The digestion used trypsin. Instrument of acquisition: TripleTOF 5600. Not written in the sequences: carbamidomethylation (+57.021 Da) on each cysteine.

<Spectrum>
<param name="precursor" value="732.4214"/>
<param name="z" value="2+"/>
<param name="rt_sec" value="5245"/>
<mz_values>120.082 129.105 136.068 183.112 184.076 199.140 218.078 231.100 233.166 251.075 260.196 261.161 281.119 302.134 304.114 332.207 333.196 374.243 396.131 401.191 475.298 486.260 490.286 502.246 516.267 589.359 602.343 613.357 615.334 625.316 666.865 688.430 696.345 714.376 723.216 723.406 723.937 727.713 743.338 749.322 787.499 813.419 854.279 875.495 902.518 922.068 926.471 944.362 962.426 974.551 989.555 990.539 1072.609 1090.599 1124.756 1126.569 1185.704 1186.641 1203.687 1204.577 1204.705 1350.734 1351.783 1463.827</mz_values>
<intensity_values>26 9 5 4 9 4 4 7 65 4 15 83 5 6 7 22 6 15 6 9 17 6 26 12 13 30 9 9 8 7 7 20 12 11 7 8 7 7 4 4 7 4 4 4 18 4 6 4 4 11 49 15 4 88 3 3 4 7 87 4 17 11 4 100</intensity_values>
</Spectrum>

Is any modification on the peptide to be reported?
Nope.

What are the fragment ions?
260.20 [y2]; 490.29 [y4]; 589.36 [y5]; 688.43 [y6]; 787.50 [y7]; 902.52 [y8]; 989.56 [y9]; 1090.60 [y10]; 1203.69 [y11]; 602.34 [y11(2+)]; 1350.73 [y12]; 261.16 [b2]; 374.24 [b3]; 475.30 [b4]; 875.50 [b8]; 974.55 [b9]; 1072.61 [y10-H2O]; 666.87 [y12-H2O(2+)]; 1186.64 [b11-H2O]; 233.17 [a2]; 723.41 [p-H2O(2+)]; 231.10 [internal-TE]; 302.13 [internal-SDV]; 304.11 [internal-TSD]; 120.08 [immonium F]

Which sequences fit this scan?
IFLTSDVVVTEIK (0.99)

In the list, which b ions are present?
b2, b3, b4, b8 and b9.

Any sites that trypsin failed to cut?
There are none.

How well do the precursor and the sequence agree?
The expected m/z is 732.4214, making the error 0.0 ppm.